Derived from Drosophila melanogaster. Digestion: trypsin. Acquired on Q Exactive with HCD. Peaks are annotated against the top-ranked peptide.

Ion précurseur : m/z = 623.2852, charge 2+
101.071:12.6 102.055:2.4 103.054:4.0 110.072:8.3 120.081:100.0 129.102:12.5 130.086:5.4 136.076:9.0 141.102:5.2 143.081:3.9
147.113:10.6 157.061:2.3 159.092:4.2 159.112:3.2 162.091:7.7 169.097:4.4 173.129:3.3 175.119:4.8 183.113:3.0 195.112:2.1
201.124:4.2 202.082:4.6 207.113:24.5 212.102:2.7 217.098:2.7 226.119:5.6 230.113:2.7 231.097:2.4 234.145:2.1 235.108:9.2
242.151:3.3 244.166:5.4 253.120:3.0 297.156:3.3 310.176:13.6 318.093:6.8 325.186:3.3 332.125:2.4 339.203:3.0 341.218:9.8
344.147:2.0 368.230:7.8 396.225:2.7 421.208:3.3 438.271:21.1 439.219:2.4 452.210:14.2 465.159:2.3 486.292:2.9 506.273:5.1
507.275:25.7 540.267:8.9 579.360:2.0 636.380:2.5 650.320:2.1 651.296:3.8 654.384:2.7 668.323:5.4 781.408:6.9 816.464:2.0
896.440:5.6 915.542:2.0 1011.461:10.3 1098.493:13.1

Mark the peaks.
imm F 120.081, a2 207.113, y2 310.176, y9 1098.493, imm Q 101.071, y1-H2O 129.102, y1 147.113, y8 1011.461, b2 235.108, imm Y 136.076, y4 540.267, y6 781.408, int SDD 318.093, y7 896.440, y5 668.323, y1-NH3 130.086, y5-NH3 651.296, y3-H2O 421.208, int LQ 242.151, int QT 230.113, int QT-H2O 212.102, b2-H2O 217.098, imm E 102.055, int TE 231.097, y3 439.219, b3-H2O 332.125, b4 465.159, y5-H2O 650.320, int DDL 344.147

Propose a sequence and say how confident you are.
  FSDDLQTEYK: almost certain

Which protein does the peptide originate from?
RH59310p (spidey, Q9W3N1), residues 216 to 225.

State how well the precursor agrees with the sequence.
Expected m/z 623.2853; deviation -0.2 ppm.

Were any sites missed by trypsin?
Zero missed sites.

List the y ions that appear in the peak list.
y1, y2, y3, y4, y5, y6, y7, y8 and y9.